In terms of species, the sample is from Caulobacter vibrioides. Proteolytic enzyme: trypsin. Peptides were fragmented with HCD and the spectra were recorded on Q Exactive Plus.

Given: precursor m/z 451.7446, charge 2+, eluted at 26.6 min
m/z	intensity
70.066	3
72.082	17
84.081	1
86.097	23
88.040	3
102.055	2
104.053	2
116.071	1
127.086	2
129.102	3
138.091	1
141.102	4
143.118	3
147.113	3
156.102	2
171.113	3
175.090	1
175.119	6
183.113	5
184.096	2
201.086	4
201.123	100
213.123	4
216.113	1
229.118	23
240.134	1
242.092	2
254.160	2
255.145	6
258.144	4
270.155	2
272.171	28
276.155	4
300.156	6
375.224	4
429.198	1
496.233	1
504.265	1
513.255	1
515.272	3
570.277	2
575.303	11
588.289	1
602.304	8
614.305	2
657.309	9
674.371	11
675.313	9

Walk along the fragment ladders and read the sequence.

Taking the precursor at m/z 451.7446 with its charge of 2+, we get a neutral mass of 901.475 Da.

y series from the C-terminal end, starting value H2O + H+ (19.018):
y1 147.113: +128.095 = K
y2 276.155: +129.042 = E
y3 375.224: +99.069 = V
y4 504.265: +129.041 = E
y5 575.303: +71.038 = A
y6 674.371: +99.068 = V
Beyond the last y ion, up to the whole peptide (MH+): 228.11 = perhaps D + L/I, or E + V, or M + P (order unknown)

The steps fix [228.11 Da]VAEVEK, where a mass stands for residues that they leave open.

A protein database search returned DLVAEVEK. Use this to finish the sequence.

DL accounts for the 228.11 gap (calc. 228.111).
The peptide's calculated mass is 901.476 Da.

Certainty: very strong, 99%
Marked peaks: 72.08 (imm V), 84.08 (imm K-NH3), 86.10 (imm L/I), 88.04 (a1), 102.06 (imm E), 129.10 (y1-H2O), 143.12 (internal VA-CO), 147.11 (y1), 171.11 (internal VA), 201.09 (internal AE), 201.12 (a2), 229.12 (b2), 258.14 (y2-H2O), 276.16 (y2), 300.16 (internal VAE), 375.22 (y3), 429.20 (internal AEVE), 504.27 (y4), 575.30 (y5), 674.37 (y6)